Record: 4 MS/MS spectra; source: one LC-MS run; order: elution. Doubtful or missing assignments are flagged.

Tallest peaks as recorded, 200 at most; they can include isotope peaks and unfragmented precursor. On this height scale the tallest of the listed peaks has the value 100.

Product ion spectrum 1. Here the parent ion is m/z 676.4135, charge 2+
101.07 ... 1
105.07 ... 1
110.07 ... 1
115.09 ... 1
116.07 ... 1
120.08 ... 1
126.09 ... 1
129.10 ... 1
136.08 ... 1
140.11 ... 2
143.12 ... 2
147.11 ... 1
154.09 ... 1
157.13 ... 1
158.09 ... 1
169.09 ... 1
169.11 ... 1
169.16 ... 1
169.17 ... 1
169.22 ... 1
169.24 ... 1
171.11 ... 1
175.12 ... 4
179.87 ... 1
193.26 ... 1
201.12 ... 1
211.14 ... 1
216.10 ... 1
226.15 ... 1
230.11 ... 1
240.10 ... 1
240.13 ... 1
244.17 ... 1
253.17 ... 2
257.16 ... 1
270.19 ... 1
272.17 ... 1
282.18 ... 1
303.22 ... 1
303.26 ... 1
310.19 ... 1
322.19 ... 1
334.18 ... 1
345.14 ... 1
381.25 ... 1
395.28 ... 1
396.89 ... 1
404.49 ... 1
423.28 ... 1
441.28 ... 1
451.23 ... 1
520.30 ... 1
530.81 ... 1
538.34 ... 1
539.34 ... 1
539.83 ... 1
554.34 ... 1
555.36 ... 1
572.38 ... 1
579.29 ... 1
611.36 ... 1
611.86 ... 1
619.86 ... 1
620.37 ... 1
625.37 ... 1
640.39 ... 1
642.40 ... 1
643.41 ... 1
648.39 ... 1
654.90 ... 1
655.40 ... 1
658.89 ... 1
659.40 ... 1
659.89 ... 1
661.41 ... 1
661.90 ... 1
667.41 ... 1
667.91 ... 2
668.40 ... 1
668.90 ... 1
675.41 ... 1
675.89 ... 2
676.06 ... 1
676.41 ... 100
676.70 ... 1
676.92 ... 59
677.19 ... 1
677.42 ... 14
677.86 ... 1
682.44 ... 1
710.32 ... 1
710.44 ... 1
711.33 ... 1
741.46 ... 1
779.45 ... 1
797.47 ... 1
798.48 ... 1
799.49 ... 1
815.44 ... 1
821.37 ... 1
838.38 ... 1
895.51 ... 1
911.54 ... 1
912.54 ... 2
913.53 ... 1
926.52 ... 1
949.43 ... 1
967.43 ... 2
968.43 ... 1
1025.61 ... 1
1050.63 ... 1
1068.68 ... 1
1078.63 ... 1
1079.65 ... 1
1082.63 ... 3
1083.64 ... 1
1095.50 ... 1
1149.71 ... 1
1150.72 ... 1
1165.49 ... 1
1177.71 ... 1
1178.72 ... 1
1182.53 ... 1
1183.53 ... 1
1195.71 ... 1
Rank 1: IRGINGVSPK[Propionyl]VR
Probability correct: 90%
Explained intensity: 84%; From protein: Large ribosomal subunit protein uL30 (RPL7, P18124)
What each peak is: internal GI-CO (143.12), y1-NH3 (158.09), internal GI (171.11), y1 (175.12), b2-NH3 (253.17), y2-NH3 (257.16), b2 (270.19), internal PK[Propionyl] (282.18), b3-NH3 (310.19), internal PK[Propionyl]V (381.25), b4-NH3 (423.28), y3-NH3 (441.28), b10-H2O^2 (530.81), y4-NH3 (538.34), y4-NH3 isotope (539.34), b10^2 (539.83), b5 (554.34), y4 (555.36), b6 (611.36), y11^2 (619.86), y11^2 isotope (620.37), y5-NH3 (625.37), y5 (642.40), y5 isotope (643.41), precursor-H2O^2 (667.41), precursor-NH3^2 (667.91), precursor-NH3^2 isotope (668.40), precursor-NH3^2 2nd isotope (668.90), precursor^2 (676.41), precursor^2 isotope (676.92), precursor^2 2nd isotope (677.42), a7 (682.44), b7 (710.44), y6 (741.46), b8-H2O (779.45), b8 (797.47), y7 (798.48), y7 isotope (799.49), y8-NH3 (895.51), y8 (912.54), y9 (1025.61), b10 (1078.63), b10 isotope (1079.65), y10 (1082.63), y10 isotope (1083.64), a11 (1149.71), b11 (1177.71), b11 isotope (1178.72)

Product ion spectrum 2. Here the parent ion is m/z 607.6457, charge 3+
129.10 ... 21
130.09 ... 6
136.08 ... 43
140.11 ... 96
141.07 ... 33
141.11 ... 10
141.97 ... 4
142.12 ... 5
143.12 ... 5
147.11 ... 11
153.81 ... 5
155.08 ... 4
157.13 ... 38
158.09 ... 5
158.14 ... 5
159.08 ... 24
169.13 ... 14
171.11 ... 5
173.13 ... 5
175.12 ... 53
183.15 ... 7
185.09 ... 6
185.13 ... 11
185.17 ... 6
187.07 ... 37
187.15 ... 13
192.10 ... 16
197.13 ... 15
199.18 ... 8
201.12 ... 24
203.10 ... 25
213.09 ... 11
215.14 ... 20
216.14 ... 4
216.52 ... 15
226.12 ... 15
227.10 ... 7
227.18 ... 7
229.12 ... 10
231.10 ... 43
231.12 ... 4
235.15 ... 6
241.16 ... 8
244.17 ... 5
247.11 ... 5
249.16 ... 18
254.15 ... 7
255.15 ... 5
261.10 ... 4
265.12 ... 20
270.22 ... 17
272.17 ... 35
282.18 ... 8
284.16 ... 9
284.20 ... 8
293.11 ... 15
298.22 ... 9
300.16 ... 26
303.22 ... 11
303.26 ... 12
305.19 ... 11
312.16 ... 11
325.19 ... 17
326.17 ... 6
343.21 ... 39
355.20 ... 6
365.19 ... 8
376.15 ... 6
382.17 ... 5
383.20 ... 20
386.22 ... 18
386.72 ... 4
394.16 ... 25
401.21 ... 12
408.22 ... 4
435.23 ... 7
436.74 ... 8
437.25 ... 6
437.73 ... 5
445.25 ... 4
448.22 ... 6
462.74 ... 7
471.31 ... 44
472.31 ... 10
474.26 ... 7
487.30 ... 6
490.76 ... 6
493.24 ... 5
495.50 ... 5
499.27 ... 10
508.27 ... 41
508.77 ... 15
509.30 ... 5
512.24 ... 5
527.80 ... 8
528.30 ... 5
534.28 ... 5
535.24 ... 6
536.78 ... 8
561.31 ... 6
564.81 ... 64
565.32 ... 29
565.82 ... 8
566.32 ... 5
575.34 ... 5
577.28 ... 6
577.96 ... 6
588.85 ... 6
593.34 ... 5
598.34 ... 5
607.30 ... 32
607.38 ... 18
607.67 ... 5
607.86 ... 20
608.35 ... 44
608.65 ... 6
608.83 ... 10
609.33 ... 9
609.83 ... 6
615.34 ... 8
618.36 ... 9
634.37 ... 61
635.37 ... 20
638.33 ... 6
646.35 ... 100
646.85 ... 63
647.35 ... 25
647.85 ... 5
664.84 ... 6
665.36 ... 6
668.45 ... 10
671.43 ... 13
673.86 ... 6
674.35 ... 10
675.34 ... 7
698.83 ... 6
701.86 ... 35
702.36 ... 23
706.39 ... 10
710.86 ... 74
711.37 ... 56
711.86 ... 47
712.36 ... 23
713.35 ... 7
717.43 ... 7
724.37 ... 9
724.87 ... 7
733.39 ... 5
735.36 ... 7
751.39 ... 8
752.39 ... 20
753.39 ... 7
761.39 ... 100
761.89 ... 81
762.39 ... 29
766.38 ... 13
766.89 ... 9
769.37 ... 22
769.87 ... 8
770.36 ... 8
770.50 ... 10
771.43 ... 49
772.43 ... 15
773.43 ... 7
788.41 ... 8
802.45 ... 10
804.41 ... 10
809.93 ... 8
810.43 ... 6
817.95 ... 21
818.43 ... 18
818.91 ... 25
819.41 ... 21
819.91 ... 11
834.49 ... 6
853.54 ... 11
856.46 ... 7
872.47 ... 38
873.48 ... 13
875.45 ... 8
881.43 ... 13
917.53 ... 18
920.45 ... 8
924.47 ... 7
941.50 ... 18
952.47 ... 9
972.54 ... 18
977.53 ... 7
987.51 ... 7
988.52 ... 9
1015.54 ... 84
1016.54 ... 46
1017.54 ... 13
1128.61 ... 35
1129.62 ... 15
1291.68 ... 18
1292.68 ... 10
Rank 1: no peptide assigned

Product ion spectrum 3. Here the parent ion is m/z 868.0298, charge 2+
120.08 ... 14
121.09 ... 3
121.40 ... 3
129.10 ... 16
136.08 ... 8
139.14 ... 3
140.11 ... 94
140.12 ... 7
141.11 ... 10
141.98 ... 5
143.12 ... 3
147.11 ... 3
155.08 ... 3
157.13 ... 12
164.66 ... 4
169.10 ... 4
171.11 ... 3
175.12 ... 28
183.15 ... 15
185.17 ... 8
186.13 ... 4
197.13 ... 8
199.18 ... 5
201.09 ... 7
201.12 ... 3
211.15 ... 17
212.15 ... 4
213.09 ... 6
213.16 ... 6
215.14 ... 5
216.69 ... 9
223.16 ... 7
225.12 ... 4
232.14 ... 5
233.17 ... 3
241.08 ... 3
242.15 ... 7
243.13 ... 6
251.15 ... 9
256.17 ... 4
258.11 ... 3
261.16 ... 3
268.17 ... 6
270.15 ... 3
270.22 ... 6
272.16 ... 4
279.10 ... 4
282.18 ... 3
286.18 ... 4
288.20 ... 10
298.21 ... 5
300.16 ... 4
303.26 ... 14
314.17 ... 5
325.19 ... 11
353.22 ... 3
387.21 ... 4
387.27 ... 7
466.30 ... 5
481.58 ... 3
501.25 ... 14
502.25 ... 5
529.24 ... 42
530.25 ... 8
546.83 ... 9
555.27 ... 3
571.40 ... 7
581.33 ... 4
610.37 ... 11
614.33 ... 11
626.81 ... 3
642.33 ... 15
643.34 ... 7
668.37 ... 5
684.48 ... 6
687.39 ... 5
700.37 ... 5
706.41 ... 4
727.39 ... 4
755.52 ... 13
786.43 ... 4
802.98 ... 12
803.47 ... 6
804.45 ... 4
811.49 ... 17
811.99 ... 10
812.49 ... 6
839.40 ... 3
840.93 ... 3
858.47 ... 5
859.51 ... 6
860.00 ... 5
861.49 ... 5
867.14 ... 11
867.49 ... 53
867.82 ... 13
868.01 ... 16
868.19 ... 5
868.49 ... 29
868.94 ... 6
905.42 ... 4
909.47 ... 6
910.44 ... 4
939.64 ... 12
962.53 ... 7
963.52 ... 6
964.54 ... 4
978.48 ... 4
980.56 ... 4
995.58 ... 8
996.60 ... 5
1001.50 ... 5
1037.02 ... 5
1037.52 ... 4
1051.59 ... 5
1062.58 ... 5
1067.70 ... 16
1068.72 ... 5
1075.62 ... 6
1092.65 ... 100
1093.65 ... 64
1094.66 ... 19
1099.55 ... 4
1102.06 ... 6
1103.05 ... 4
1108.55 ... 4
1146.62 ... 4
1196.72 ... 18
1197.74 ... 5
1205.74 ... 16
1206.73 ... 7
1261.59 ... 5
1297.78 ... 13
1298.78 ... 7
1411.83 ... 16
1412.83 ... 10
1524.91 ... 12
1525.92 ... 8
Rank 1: IPLNTEQK[Propionyl]ALK[Propionyl]VLR
Probability correct: 90%
Explained intensity: 24%; From protein: Nuclear pore complex protein Nup85 (NUP85, Q9BW27)
What each peak is: y1 (175.12), a2 (183.15), b2 (211.15), b2 isotope (212.15), y2 (288.20), internal PLN (325.19), y3 (387.27), y4 (571.40), b6 (668.37), y5 (684.48), y11^2 (706.41), y6 (755.52), y13-NH3^2 (802.98), y13^2 (811.49), y13^2 isotope (811.99), y13^2 2nd isotope (812.49), precursor-NH3^2 (859.51), y7 (939.64), b8-H2O (962.53), b8-H2O isotope (963.52), b8 (980.56), b9 (1051.59), y8 (1067.70), y8 isotope (1068.72), y9 (1196.72), y10 (1297.78), y10 isotope (1298.78), y11 (1411.83), y11 isotope (1412.83), y12 (1524.91), y12 isotope (1525.92)

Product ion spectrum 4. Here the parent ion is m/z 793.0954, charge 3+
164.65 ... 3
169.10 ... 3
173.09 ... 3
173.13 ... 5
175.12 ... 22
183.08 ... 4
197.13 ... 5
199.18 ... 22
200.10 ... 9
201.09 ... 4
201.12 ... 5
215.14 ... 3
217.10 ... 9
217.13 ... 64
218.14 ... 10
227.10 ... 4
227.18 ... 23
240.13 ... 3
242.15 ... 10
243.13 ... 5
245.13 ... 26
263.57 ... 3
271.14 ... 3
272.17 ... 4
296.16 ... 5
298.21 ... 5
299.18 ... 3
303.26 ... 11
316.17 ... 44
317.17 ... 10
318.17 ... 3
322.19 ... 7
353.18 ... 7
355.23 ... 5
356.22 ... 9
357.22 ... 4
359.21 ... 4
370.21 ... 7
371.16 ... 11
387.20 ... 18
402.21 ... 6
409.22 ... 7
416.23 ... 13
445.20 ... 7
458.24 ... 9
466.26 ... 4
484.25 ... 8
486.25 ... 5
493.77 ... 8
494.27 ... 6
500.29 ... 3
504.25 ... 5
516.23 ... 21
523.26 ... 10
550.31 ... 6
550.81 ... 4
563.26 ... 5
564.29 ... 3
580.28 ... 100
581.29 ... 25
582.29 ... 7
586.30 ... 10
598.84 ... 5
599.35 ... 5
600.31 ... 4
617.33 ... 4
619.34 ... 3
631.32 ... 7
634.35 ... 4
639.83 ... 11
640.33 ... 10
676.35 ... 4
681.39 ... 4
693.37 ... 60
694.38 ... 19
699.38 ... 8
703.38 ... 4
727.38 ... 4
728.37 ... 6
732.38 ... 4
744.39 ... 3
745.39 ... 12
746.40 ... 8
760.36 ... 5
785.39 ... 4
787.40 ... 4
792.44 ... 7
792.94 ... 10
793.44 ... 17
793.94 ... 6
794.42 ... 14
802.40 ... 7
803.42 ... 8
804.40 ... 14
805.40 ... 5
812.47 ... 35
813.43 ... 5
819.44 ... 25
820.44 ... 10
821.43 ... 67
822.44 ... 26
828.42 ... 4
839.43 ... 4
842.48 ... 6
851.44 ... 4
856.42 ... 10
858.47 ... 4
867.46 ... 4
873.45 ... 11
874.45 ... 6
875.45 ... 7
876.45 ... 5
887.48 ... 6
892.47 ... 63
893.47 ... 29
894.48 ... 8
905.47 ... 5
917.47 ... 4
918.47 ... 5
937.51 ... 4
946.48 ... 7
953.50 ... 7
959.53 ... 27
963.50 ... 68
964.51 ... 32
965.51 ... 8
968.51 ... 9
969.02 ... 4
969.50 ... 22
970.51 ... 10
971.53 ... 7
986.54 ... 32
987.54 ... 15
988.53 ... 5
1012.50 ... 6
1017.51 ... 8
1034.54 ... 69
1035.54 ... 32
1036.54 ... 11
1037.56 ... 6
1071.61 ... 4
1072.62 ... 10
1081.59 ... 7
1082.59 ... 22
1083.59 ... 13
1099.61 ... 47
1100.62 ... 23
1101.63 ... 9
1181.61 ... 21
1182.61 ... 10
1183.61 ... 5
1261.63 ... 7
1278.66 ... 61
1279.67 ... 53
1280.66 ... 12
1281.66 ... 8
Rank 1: LLEFNQGK[Propionyl]LPFAAAQIGNSFR
Probability correct: 90%
Explained intensity: 76%; From protein: Glycine--tRNA ligase (GARS1, P41250)
What each peak is: y1 (175.12), a2 (199.18), internal AQ (200.10), internal LE-CO (215.14), internal PF-CO (217.13), internal PF-CO isotope (218.14), b2 (227.18), internal GK[Propionyl] (242.15), internal LE (243.13), internal PF (245.13), internal AAQ (271.14), internal K[Propionyl]L (298.21), internal PFA (316.17), internal PFA isotope (317.17), y2 (322.19), internal GK[Propionyl]L (355.23), b3 (356.22), b3 isotope (357.22), internal QGK[Propionyl] (370.21), internal PFAA (387.20), y7-H2O^2 (402.21), y3 (409.22), internal PFAAA (458.24), internal NQGK[Propionyl] (484.25), b8^2 (493.77), b8^2 isotope (494.27), y4 (523.26), b9^2 (550.31), b9^2 isotope (550.81), y5-NH3 (563.26), y5 (580.28), y5 isotope (581.29), y5 2nd isotope (582.29), internal PFAAAQ (586.30), b10^2 (598.84), b5-NH3 (600.31), b5 (617.33), y12-NH3^2 (631.32), y12^2 (639.83), y12^2 isotope (640.33), y6-NH3 (676.35), y6 (693.37), y6 isotope (694.38), b12-NH3^2 (699.38), b6-H2O (727.38), b6-NH3 (728.37), b6 (745.39), b6 isotope (746.40), b7-NH3 (785.39), y7-H2O (803.42), y7-NH3 (804.40), y7-NH3 isotope (805.40), y7 (821.43), y7 isotope (822.44), y8-NH3 (875.45), y8-NH3 isotope (876.45), y8 (892.47), y8 isotope (893.47), y8 2nd isotope (894.48), y9-NH3 (946.48), y9 (963.50), y9 isotope (964.51), y9 2nd isotope (965.51), b8-H2O (968.51), b8-NH3 (969.50), b8-NH3 isotope (970.51), b8 (986.54), b8 isotope (987.54), y10-NH3 (1017.51), y10 (1034.54), y10 isotope (1035.54), y10 2nd isotope (1036.54), a9 (1071.61), b9-H2O (1081.59), b9-NH3 (1082.59), b9-NH3 isotope (1083.59), b9 (1099.61), b9 isotope (1100.62), b9 2nd isotope (1101.63), y11 (1181.61), y11 isotope (1182.61), y11 2nd isotope (1183.61), y12-NH3 (1261.63), y12 (1278.66), y12 isotope (1279.67), y12 2nd isotope (1280.66), y12 3rd isotope (1281.66)

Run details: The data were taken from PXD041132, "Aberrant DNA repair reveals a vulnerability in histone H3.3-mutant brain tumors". The sample analysed here came from Homo sapiens. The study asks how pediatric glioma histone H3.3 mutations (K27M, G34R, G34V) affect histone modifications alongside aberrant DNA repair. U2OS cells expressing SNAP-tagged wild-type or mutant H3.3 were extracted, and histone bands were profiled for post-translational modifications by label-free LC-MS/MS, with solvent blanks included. Sample details: strain: U2OS; material: cells (histone gel bands from total extract). The enzyme used for digestion was trypsin. Acquisition: HCD on Q Exactive HF.